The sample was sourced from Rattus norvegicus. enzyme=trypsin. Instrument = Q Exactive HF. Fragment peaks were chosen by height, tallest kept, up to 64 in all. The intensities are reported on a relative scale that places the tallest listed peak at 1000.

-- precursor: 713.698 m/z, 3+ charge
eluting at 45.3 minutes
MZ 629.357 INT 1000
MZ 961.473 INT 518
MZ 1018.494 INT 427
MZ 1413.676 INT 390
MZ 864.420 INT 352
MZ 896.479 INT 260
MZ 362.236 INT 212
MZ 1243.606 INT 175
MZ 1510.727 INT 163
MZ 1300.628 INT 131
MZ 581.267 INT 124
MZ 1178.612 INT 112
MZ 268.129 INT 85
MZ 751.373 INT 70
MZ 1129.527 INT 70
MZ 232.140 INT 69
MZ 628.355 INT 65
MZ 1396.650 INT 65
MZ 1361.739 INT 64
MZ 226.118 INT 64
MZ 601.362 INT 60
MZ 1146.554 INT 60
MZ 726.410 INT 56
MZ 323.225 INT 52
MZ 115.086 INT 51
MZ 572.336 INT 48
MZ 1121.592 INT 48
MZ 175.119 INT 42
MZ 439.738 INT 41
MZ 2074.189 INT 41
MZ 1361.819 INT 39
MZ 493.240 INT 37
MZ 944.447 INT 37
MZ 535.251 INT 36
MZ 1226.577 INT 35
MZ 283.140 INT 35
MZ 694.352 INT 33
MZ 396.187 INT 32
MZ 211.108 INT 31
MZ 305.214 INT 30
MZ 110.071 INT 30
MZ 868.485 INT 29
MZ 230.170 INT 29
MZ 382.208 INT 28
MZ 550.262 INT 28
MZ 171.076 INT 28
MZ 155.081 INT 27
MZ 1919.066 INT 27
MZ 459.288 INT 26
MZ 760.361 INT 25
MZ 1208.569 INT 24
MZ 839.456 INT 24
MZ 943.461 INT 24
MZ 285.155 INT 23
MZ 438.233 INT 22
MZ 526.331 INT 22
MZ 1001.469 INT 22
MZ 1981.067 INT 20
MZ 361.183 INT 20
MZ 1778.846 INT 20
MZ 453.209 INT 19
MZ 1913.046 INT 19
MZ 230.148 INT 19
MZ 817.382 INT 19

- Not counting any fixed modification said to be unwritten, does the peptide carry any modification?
  Yes, the peptide has a TMTpro tag on the N-terminus, oxidation on P3, oxidation on P6 and oxidation on P12.

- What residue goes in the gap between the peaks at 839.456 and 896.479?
  The interval measures 57.023 and matches glycine (G), residue mass 57.021.

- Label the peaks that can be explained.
  175.119 y(1), 232.140 y(2), 361.183 y(3), 581.267 y(5), 694.352 y(6), 751.373 y(7), 864.420 y(8), 961.473 y(9), 1018.494 y(10), 1146.554 y(11), 1243.606 y(12), 1300.628 y(13), 1413.676 y(14), 1510.727 y(15), 362.236 b(1), 459.288 b(2), 572.336 b(3), 629.357 b(4), 726.410 b(5), 839.456 b(6), 896.479 b(7), 1121.592 b(9), 1178.612 b(10), 943.461 y(9)-18, 944.447 y(9)-17, 1001.469 y(10)-17, 1129.527 y(11)-17, 1226.577 y(12)-17, 1396.650 y(14)-17, 601.362 a(4), 868.485 a(7), 155.081 int(GP), 171.076 int(P[+15.9949]G), 211.108 int(PP[+15.9949]), 226.118 int(PQ), 268.129 int(PP[+15.9949]G), 283.140 int(GPQ), 396.187 int(P[+15.9949]GPQ), 438.233 int(PP[+15.9949]GIG), 453.209 int(P[+15.9949]GPQG), 493.240 int(PP[+15.9949]GPQ), 535.251 int(PP[+15.9949]GPP[+15.9949]G), 550.262 int(PP[+15.9949]GPQG), 305.214 tag ion

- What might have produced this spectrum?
  - [+304.2071]-GPP[+15.9949]GPP[+15.9949]GPQGPP[+15.9949]GIGYEGR (confidence 0.90)

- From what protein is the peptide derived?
  Collagen alpha-1(XVIII) chain (Col18a1, A0A8I6GLR1), residues 1401 to 1419.